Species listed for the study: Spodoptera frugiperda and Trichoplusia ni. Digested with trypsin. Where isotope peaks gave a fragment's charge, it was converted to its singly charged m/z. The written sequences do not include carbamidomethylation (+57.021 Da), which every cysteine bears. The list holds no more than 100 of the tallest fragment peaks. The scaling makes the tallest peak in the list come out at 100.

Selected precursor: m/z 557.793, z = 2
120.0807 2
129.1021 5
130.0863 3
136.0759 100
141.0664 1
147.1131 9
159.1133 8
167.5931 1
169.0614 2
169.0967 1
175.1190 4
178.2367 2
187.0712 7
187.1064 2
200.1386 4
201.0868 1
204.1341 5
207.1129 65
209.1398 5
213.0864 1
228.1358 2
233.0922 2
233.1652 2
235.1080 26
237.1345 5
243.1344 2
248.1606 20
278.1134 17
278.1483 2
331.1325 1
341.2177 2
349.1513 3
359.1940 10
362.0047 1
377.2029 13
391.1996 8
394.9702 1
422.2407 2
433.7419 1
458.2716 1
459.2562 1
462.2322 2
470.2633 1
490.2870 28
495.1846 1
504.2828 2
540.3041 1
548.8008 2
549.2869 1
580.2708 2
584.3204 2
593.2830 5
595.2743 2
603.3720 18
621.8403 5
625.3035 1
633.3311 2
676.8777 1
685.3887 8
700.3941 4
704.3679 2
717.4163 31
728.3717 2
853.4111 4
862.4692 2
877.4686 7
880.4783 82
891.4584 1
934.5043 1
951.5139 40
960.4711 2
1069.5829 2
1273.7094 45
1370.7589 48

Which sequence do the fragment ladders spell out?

In neutral form, the 2+ precursor at m/z 557.793 has a mass of 1113.571 Da.

y fragments, read from the C-terminus, starting with one water and one proton (19.018):
y1 147.1131: +128.0953 = K
y2 248.1606: +101.0475 = T
y3 377.2029: +129.0423 = E
y4 490.2870: +113.0841 = L/I
y5 603.3720: +113.0850 = L/I
y6 717.4163: +114.0443 = N
y7 880.4783: +163.0620 = Y
y8 951.5139: +71.0356 = A
Between the last y ion and the whole peptide (MH+): 163.06 = Y

b ladder as read from the N-terminus, with a proton (1.007) as the base:
b2 235.1080: +234.1007 = a gap (could be A + Y, or F + S, or H + P, in either order)
b 625.3035: +390.1955 = a gap, left open

YAYNILETK matches; calculated mass 1113.571 Da. These steps cannot tell L from I.

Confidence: 0.99
Fragment annotation:
| m/z | ion |
|---|---|
| 147.1131 | y1 |
| 248.1606 | y2 |
| 377.2029 | y3 |
| 490.2870 | y4 |
| 603.3720 | y5 |
| 717.4163 | y6 |
| 880.4783 | y7 |
| 951.5139 | y8 |
| 235.1080 | b2 |
| 625.3035 | b5 |
| 129.1021 | y1-H2O |
| 130.0863 | y1-NH3 |
| 359.1940 | y3-H2O |
| 237.1345 | y4-NH3++ |
| 700.3941 | y6-NH3 |
| 862.4692 | y7-H2O |
| 495.1846 | b4-NH3 |
| 207.1129 | a2 |
| 200.1386 | internal NI-CO |
| 228.1358 | internal NI |
| 243.1344 | internal LE |
| 278.1134 | internal YN |
| 341.2177 | internal NIL |
| 349.1513 | internal AYN |
| 391.1996 | internal YNI |
| 462.2322 | internal AYNI |
| 470.2633 | internal NILE |
| 504.2828 | internal YNIL |
| 136.0759 | imm Y |